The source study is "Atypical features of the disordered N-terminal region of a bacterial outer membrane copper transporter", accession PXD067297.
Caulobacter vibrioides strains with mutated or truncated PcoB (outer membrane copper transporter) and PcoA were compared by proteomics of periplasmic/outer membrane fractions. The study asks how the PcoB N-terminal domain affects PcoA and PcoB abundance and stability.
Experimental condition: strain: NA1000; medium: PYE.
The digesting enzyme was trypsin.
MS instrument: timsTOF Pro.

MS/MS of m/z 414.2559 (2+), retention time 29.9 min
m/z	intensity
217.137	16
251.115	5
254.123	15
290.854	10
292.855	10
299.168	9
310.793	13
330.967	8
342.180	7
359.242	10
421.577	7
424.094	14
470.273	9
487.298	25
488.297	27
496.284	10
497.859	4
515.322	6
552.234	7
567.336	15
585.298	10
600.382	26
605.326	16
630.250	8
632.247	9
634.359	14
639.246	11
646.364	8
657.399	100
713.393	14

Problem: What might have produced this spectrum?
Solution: GLGLQIAR, confident

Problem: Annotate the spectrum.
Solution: y3 (359.242), y4 (487.298), y5 (600.382), y6 (657.399), y4-NH3 (470.273)

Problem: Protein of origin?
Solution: D-xylose 1-dehydrogenase (CCNA_01345, A0A0H3C943), residues 24 to 31.